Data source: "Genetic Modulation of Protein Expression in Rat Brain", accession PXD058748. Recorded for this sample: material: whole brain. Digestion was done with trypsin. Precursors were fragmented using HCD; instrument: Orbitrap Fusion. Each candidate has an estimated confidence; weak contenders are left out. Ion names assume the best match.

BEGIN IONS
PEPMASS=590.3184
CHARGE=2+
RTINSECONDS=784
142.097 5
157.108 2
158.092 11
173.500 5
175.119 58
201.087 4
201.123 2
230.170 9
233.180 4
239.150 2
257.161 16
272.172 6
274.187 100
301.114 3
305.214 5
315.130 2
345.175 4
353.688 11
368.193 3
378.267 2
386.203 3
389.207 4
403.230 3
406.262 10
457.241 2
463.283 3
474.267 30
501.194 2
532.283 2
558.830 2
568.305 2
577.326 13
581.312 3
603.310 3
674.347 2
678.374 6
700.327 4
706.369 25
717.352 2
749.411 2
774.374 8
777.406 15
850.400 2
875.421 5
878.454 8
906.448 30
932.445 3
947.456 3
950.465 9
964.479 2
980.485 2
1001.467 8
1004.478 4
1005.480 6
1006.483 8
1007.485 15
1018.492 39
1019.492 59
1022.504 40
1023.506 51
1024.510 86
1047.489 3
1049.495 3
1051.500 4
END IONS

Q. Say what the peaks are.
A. 274.187 is y2; 175.119 is y1; 906.448 is b6; 474.267 is y4; 706.369 is b4; 257.161 is y2-NH3; 777.406 is b5; 577.326 is b3; 158.092 is y1-NH3; 406.262 is b1; 774.374 is y7; 878.454 is a6; 678.374 is a4; 305.214 is intact tag; 700.327 is y6-NH3; 201.087 is internal EA; 603.310 is y5; 463.283 is b2; 403.230 is y3; 581.312 is prec-H2O++; 386.203 is y3-NH3; 301.114 is internal GNE; 457.241 is y4-NH3; 157.108 is y1-H2O; 749.411 is a5; 717.352 is y6; 315.130 is internal NEA; 378.267 is a1

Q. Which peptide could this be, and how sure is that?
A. (tmtpro)-TGNEAEVR, probability 99%